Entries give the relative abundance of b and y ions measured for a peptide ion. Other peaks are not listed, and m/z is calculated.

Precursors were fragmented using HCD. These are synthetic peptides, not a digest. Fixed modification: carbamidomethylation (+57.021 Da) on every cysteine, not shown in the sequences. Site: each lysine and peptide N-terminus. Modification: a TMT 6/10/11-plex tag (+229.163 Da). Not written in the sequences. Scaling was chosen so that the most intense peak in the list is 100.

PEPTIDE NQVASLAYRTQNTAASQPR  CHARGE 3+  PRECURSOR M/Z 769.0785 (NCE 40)
mass: 175.119, relInt: 48, annotation: y1
mass: 244.135, relInt: 2, annotation: y4++
mass: 272.172, relInt: 60, annotation: y2
mass: 344.213, relInt: 64, annotation: b1
mass: 400.230, relInt: 12, annotation: y3
mass: 472.272, relInt: 100, annotation: b2
mass: 487.262, relInt: 19, annotation: y4
mass: 558.299, relInt: 26, annotation: y5
mass: 571.340, relInt: 57, annotation: b3
mass: 615.321, relInt: 7, annotation: y11++
mass: 616.851, relInt: 14, annotation: b9++
mass: 629.337, relInt: 38, annotation: y6
mass: 642.377, relInt: 45, annotation: b4
mass: 667.375, relInt: 5, annotation: b10++
mass: 696.853, relInt: 10, annotation: y12++
mass: 729.409, relInt: 88, annotation: b5
mass: 731.404, relInt: 17, annotation: b11++
mass: 732.371, relInt: 10, annotation: y13++
mass: 788.426, relInt: 19, annotation: b12++
mass: 788.913, relInt: 19, annotation: y14++
mass: 832.429, relInt: 21, annotation: y15++
mass: 838.950, relInt: 31, annotation: b13++
mass: 842.493, relInt: 43, annotation: b6
mass: 844.427, relInt: 38, annotation: y8
mass: 867.948, relInt: 31, annotation: y16++
mass: 874.468, relInt: 43, annotation: b14++
mass: 909.987, relInt: 29, annotation: b15++
mass: 913.530, relInt: 60, annotation: b7
mass: 917.482, relInt: 24, annotation: y17++
mass: 953.503, relInt: 29, annotation: b16++
mass: 972.486, relInt: 36, annotation: y9
mass: 981.511, relInt: 24, annotation: y18++
mass: 1017.532, relInt: 21, annotation: b17++
mass: 1066.058, relInt: 29, annotation: b18++
mass: 1073.533, relInt: 64, annotation: y10

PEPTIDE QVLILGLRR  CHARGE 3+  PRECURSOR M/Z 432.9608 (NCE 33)
mass: 175.119, relInt: 38, annotation: y1
mass: 222.656, relInt: 2, annotation: y3++
mass: 251.166, relInt: 5, annotation: y4++
mass: 307.708, relInt: 16, annotation: y5++
mass: 331.220, relInt: 2, annotation: y2
mass: 358.229, relInt: 25, annotation: b1
mass: 364.250, relInt: 7, annotation: y6++
mass: 420.793, relInt: 4, annotation: y7++
mass: 444.304, relInt: 3, annotation: y3
mass: 457.297, relInt: 69, annotation: b2
mass: 470.327, relInt: 8, annotation: y8++
mass: 501.326, relInt: 26, annotation: y4
mass: 561.882, relInt: 19, annotation: b8++
mass: 570.381, relInt: 100, annotation: b3
mass: 614.410, relInt: 19, annotation: y5
mass: 683.465, relInt: 27, annotation: b4
mass: 727.494, relInt: 4, annotation: y6
mass: 796.549, relInt: 1, annotation: b5
mass: 840.578, relInt: 1, annotation: y7
mass: 853.571, relInt: 2, annotation: b6
mass: 966.655, relInt: 1, annotation: b7

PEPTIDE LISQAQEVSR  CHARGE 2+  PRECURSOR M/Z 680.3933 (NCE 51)
mass: 175.119, relInt: 64, annotation: y1
mass: 262.151, relInt: 18, annotation: y2
mass: 343.254, relInt: 100, annotation: b1
mass: 361.219, relInt: 19, annotation: y3
mass: 456.338, relInt: 50, annotation: b2
mass: 490.262, relInt: 4, annotation: y4
mass: 543.370, relInt: 40, annotation: b3
mass: 618.321, relInt: 3, annotation: y5
mass: 671.429, relInt: 44, annotation: b4
mass: 689.358, relInt: 4, annotation: y6
mass: 742.466, relInt: 18, annotation: b5
mass: 817.416, relInt: 1, annotation: y7
mass: 870.525, relInt: 4, annotation: b6
mass: 904.448, relInt: 4, annotation: y8
mass: 999.567, relInt: 1, annotation: b7
mass: 1017.532, relInt: 3, annotation: y9

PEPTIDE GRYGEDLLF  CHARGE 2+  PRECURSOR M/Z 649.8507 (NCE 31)
mass: 166.086, relInt: 5, annotation: y1
mass: 279.170, relInt: 5, annotation: y2
mass: 396.714, relInt: 5, annotation: b5++
mass: 443.293, relInt: 1, annotation: b2
mass: 454.227, relInt: 100, annotation: b6++
mass: 510.769, relInt: 30, annotation: b7++
mass: 567.311, relInt: 50, annotation: b8++
mass: 907.447, relInt: 11, annotation: b6
mass: 1020.531, relInt: 9, annotation: b7
mass: 1133.615, relInt: 3, annotation: b8

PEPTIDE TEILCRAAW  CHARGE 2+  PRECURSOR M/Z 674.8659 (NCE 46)
mass: 205.097, relInt: 17, annotation: y1
mass: 276.134, relInt: 3, annotation: y2
mass: 331.218, relInt: 16, annotation: b1
mass: 460.260, relInt: 100, annotation: b2
mass: 501.784, relInt: 7, annotation: b6++
mass: 503.272, relInt: 5, annotation: y4
mass: 573.345, relInt: 85, annotation: b3
mass: 663.303, relInt: 3, annotation: y5
mass: 686.429, relInt: 40, annotation: b4
mass: 776.387, relInt: 5, annotation: y6
mass: 846.459, relInt: 10, annotation: b5
mass: 889.471, relInt: 12, annotation: y7
mass: 1018.514, relInt: 4, annotation: y8

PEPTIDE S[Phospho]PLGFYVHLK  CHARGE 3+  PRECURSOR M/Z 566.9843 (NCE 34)
mass: 313.713, relInt: 86, annotation: y3++
mass: 363.247, relInt: 11, annotation: y4++
mass: 376.276, relInt: 76, annotation: y1
mass: 397.169, relInt: 28, annotation: b1
mass: 444.779, relInt: 6, annotation: y5++
mass: 489.360, relInt: 100, annotation: y2
mass: 518.313, relInt: 2, annotation: y6++
mass: 546.824, relInt: 5, annotation: y7++
mass: 603.366, relInt: 2, annotation: y8++
mass: 605.797, relInt: 11, annotation: b8++
mass: 607.305, relInt: 9, annotation: b3
mass: 626.419, relInt: 68, annotation: y3
mass: 651.892, relInt: 14, annotation: y9++
mass: 662.339, relInt: 3, annotation: b9++
mass: 664.327, relInt: 17, annotation: b4
mass: 725.487, relInt: 13, annotation: y4
mass: 811.395, relInt: 33, annotation: b5
mass: 888.550, relInt: 4, annotation: y5
mass: 974.459, relInt: 24, annotation: b6
mass: 1073.527, relInt: 21, annotation: b7
mass: 1092.640, relInt: 1, annotation: y7

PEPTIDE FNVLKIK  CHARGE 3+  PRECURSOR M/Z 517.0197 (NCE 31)
mass: 376.276, relInt: 44, annotation: y1
mass: 377.239, relInt: 37, annotation: b1
mass: 423.812, relInt: 25, annotation: y3++
mass: 480.355, relInt: 38, annotation: y4++
mass: 489.360, relInt: 41, annotation: y2
mass: 491.282, relInt: 19, annotation: b2
mass: 529.889, relInt: 28, annotation: y5++
mass: 530.850, relInt: 58, annotation: b5++
mass: 586.910, relInt: 100, annotation: y6++
mass: 590.350, relInt: 26, annotation: b3
mass: 703.434, relInt: 16, annotation: b4
mass: 846.618, relInt: 16, annotation: y3
mass: 959.702, relInt: 6, annotation: y4

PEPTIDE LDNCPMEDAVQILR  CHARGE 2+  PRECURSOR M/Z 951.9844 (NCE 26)
mass: 175.119, relInt: 37, annotation: y1
mass: 288.203, relInt: 7, annotation: y2
mass: 343.254, relInt: 31, annotation: b1
mass: 401.287, relInt: 7, annotation: y3
mass: 458.281, relInt: 97, annotation: b2
mass: 529.346, relInt: 11, annotation: y4
mass: 572.324, relInt: 18, annotation: b3
mass: 628.414, relInt: 4, annotation: y5
mass: 699.451, relInt: 100, annotation: y6
mass: 732.355, relInt: 44, annotation: b4
mass: 814.478, relInt: 19, annotation: y7
mass: 960.448, relInt: 4, annotation: b6
mass: 1074.561, relInt: 3, annotation: y9
mass: 1089.491, relInt: 15, annotation: b7
mass: 1171.614, relInt: 40, annotation: y10
mass: 1204.518, relInt: 67, annotation: b8
mass: 1275.555, relInt: 11, annotation: b9
mass: 1331.645, relInt: 14, annotation: y11
mass: 1374.623, relInt: 14, annotation: b10
mass: 1445.688, relInt: 50, annotation: y12
mass: 1502.682, relInt: 9, annotation: b11
mass: 1560.714, relInt: 20, annotation: y13
mass: 1615.766, relInt: 6, annotation: b12
mass: 1728.850, relInt: 10, annotation: b13

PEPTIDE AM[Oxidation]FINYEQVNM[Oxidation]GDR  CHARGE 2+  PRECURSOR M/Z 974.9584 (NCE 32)
mass: 175.119, relInt: 100, annotation: y1
mass: 290.146, relInt: 5, annotation: y2
mass: 301.207, relInt: 77, annotation: b1
mass: 347.167, relInt: 23, annotation: y3
mass: 448.243, relInt: 28, annotation: b2
mass: 494.203, relInt: 5, annotation: y4
mass: 595.311, relInt: 27, annotation: b3
mass: 608.246, relInt: 7, annotation: y5
mass: 707.314, relInt: 4, annotation: y6
mass: 708.395, relInt: 27, annotation: b4
mass: 822.438, relInt: 22, annotation: b5
mass: 835.373, relInt: 14, annotation: y7
mass: 964.415, relInt: 8, annotation: y8
mass: 985.501, relInt: 16, annotation: b6
mass: 1114.544, relInt: 23, annotation: b7
mass: 1127.479, relInt: 9, annotation: y9
mass: 1241.521, relInt: 19, annotation: y10
mass: 1242.603, relInt: 18, annotation: b8
mass: 1341.671, relInt: 11, annotation: b9
mass: 1354.606, relInt: 10, annotation: y11
mass: 1455.714, relInt: 5, annotation: b10
mass: 1501.674, relInt: 7, annotation: y12

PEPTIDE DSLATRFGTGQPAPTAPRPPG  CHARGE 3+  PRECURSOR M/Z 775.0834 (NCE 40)
mass: 173.092, relInt: 56, annotation: y2
mass: 262.153, relInt: 1, annotation: y5++
mass: 270.145, relInt: 100, annotation: y3
mass: 345.197, relInt: 26, annotation: b1
mass: 396.722, relInt: 3, annotation: y8++
mass: 426.246, relInt: 4, annotation: y4
mass: 432.229, relInt: 17, annotation: b2
mass: 437.253, relInt: 6, annotation: b6++
mass: 480.767, relInt: 2, annotation: y10++
mass: 510.787, relInt: 1, annotation: b7++
mass: 523.299, relInt: 22, annotation: y5
mass: 539.298, relInt: 1, annotation: b8++
mass: 545.313, relInt: 19, annotation: b3
mass: 589.822, relInt: 1, annotation: b9++
mass: 594.336, relInt: 10, annotation: y6
mass: 616.350, relInt: 21, annotation: b4
mass: 618.333, relInt: 7, annotation: b10++
mass: 682.362, relInt: 29, annotation: b11++
mass: 695.383, relInt: 9, annotation: y7
mass: 717.398, relInt: 8, annotation: b5
mass: 730.888, relInt: 9, annotation: b12++
mass: 766.407, relInt: 14, annotation: b13++
mass: 792.436, relInt: 22, annotation: y8
mass: 814.933, relInt: 2, annotation: b14++
mass: 863.473, relInt: 7, annotation: y9
mass: 865.457, relInt: 6, annotation: b15++
mass: 873.499, relInt: 1, annotation: b6
mass: 900.976, relInt: 3, annotation: b16++
mass: 949.502, relInt: 1, annotation: b17++
mass: 960.526, relInt: 21, annotation: y10
mass: 990.026, relInt: 7, annotation: y20++
mass: 1088.585, relInt: 1, annotation: y11
mass: 1145.606, relInt: 4, annotation: y12
mass: 1235.658, relInt: 2, annotation: b10
mass: 1303.675, relInt: 4, annotation: y14
mass: 1363.717, relInt: 2, annotation: b11
mass: 1450.744, relInt: 3, annotation: y15
mass: 1531.807, relInt: 2, annotation: b13

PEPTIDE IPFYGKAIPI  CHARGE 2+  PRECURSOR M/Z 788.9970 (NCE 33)
mass: 229.155, relInt: 13, annotation: y2
mass: 343.254, relInt: 75, annotation: b1
mass: 440.307, relInt: 1, annotation: b2
mass: 582.863, relInt: 5, annotation: b6++
mass: 587.375, relInt: 2, annotation: b3
mass: 617.873, relInt: 4, annotation: y9++
mass: 618.381, relInt: 32, annotation: b7++
mass: 674.923, relInt: 100, annotation: b8++
mass: 723.450, relInt: 1, annotation: b9++
mass: 750.439, relInt: 2, annotation: b4
mass: 827.555, relInt: 3, annotation: y6
mass: 990.619, relInt: 2, annotation: y7
mass: 1137.687, relInt: 1, annotation: y8
mass: 1234.740, relInt: 31, annotation: y9
mass: 1235.755, relInt: 16, annotation: b7
mass: 1348.839, relInt: 3, annotation: b8

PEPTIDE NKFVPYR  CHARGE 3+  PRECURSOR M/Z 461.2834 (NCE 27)
mass: 175.119, relInt: 61, annotation: y1
mass: 344.213, relInt: 3, annotation: b1
mass: 351.239, relInt: 15, annotation: b2++
mass: 424.773, relInt: 28, annotation: b3++
mass: 435.235, relInt: 10, annotation: y3
mass: 474.308, relInt: 100, annotation: b4++
mass: 519.819, relInt: 5, annotation: y6++
mass: 522.834, relInt: 5, annotation: b5++
mass: 604.366, relInt: 35, annotation: b6++
mass: 681.372, relInt: 3, annotation: y5
mass: 947.608, relInt: 1, annotation: b4